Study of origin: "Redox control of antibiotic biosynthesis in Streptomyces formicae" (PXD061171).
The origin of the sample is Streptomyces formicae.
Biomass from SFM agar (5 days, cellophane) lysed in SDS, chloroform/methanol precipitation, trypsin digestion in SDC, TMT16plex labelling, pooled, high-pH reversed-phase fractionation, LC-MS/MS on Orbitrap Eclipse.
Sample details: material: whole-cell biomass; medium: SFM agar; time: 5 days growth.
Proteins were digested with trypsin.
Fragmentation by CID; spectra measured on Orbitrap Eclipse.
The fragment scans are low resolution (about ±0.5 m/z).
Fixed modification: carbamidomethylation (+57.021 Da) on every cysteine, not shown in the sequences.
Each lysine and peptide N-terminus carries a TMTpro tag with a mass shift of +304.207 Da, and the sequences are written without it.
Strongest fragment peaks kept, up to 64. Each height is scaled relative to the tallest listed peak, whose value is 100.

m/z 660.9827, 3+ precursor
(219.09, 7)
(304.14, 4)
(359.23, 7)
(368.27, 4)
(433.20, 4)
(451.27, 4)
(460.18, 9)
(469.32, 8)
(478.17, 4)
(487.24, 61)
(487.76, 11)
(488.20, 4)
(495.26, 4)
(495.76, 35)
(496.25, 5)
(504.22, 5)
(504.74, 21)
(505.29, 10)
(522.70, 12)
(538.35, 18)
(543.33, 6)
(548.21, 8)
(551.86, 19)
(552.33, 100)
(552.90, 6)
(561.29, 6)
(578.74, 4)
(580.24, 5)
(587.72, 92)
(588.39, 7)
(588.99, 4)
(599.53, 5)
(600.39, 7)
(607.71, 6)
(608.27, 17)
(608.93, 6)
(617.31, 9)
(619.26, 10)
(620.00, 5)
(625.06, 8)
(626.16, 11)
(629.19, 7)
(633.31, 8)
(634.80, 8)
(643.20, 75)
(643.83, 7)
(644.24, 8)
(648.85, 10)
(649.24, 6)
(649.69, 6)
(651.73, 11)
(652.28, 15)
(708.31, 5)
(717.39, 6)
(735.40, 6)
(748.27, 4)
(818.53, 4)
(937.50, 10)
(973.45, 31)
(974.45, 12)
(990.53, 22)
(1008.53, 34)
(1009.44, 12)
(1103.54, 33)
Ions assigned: y2 +ER (304.14); y3 +E (433.20); y4 +D (548.21); y5 +A (619.26); y6 +E (748.27); y8 +PQ (973.45); y8 2+ (487.24); y9 2+ +A (522.70); y10 2+ +D (580.24); b4 (735.40); b6 +SD (937.50); b7 +A (1008.53); b7 2+ (504.74); b9 2+ +PQ (617.31); b3-H2O (588.39); b7-H2O (990.53); b7-H2O 2+ (495.76); b9-H2O 2+ (608.27); y8 M+1 (974.45); b7 M+1 (1009.44)
Sequence: SITESDAPQEADEER
Est. probability: 0.99
Formula: C74[13C]7H130N20[15N]2O35
Monoisotopic mass: 1979.9244 Da
Intensity explained: 35%
Backbone bonds with an ion: 9 of 14
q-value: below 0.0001
Protein: Transcriptional regulator, MarR family (KY5_1490c, A0A291Q4Q1)
Location: 167-181